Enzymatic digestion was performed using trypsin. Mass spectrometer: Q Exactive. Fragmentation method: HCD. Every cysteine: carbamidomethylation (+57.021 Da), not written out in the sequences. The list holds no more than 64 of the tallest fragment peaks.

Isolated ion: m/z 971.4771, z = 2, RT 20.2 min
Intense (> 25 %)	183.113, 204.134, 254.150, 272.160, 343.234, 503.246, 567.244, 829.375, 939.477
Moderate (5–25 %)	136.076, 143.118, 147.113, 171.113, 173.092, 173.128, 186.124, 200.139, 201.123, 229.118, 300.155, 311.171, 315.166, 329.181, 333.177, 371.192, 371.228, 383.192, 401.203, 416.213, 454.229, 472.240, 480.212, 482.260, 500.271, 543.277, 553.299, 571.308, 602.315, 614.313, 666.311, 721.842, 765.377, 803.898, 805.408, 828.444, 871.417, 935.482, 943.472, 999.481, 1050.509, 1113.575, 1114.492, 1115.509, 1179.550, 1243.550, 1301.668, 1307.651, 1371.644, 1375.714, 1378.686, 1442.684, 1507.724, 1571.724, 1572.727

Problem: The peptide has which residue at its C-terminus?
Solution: Residue: lysine (K).

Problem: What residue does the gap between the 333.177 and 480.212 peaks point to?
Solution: The spacing of 147.035 matches methionine (M) with oxidation, whose residue mass is 147.035.

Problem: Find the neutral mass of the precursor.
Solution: M = (m/z − 1.00728) × 2 = 1940.940 Da.

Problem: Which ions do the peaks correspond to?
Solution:
* 147.11 = y1
* 204.13 = y2
* 333.18 = y3
* 480.21 = y4
* 567.24 = y5
* 666.31 = y6
* 829.38 = y7
* 999.48 = y9
* 1243.55 = y11
* 1371.64 = y12
* 1442.68 = y13
* 721.84 = y13^2
* 1571.72 = y14
* 871.42 = y16^2
* 201.12 = b2
* 272.16 = b3
* 371.23 = b4
* 500.27 = b5
* 571.31 = b6
* 828.44 = b8
* 943.47 = b9
* 472.24 = b9^2
* 1113.58 = b11
* 1375.71 = b13
* 186.12 = y2-18
* 315.17 = y3-18
* 416.21 = y4-64
* 503.25 = y5-64
* 602.32 = y6-64
* 765.38 = y7-64
* 935.48 = y9-64
* 1050.51 = y10-64
* 1179.55 = y11-64
* 1307.65 = y12-64
* 1378.69 = y13-64
* 1507.72 = y14-64
* 183.11 = b2-18
* 254.15 = b3-18
* 482.26 = b5-18
* 553.30 = b6-18
* 173.13 = a2
* 343.23 = a4
* 939.48 = parent-64^2
* 143.12 = int(AV-28)
* 171.11 = int(AV)
* 173.09 = int(TA)
* 200.14 = int(AK)
* 229.12 = int(VE)
* 300.16 = int(AVE)
* 311.17 = int(EAK-18)
* 329.18 = int(EAK)
* 371.19 = int(AVEA)
* 401.20 = int(TAVE)
* 136.08 = imm(Y)
* 1572.73 = y14 isotope

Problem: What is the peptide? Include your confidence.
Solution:
1. VTAVEAKEDGIYVSM[+15.9949]EGK 0.99